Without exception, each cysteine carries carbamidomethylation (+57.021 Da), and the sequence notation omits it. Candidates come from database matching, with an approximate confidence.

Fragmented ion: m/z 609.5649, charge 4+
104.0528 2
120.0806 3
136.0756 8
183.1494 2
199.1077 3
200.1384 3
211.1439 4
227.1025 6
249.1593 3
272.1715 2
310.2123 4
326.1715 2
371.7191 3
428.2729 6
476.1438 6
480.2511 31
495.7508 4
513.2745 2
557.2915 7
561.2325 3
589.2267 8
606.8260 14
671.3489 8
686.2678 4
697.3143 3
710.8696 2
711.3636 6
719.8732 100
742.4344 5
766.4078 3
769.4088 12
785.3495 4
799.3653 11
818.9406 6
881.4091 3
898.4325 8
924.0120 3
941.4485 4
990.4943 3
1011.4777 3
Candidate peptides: {"MDNDIPLVVPEVNAADAKDRPR": "99%"}
Modified residues: none; Formula: C103H171N31O35S; Backbone bonds with an ion: 11 of 21; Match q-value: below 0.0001; Protein's organism: Bacteroides intestinalis; Stretches of unproven order: M1-D4, P6-L7, N13-D16, A17-D19, P21-R22
Identified fragments: y13²⁺ = 719.8732; y13³⁺ = 480.2511; y11²⁺ = 606.8260; y14²⁺ = 769.4088; b7 = 799.3653; b8 = 898.4325; y12²⁺ = 671.3489; b5 = 589.2267; y10²⁺ = 557.2915; y15²⁺ = 818.9406; internal-PE = 227.1025; y13-NH3²⁺ = 711.3636; b4 = 476.1438; y3 = 428.2729; y6 = 742.4344; internal-PLV = 310.2123; internal-IP = 211.1439; b8-NH3 = 881.4091; internal-AK = 200.1384; y6²⁺ = 371.7191; a5 = 561.2325; y17²⁺ = 924.0120; internal-PE-CO = 199.1077; y13-H2O²⁺ = 710.8696; y2 = 272.1715; internal-DIP = 326.1715; y14³⁺ = 513.2745; Imm-M = 104.0528; internal-IP-CO = 183.1494

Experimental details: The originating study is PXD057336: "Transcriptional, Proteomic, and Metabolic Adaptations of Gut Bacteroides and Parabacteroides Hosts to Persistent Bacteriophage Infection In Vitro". The sample was digested using trypsin. These are HCD spectra acquired on Orbitrap Exploris 480.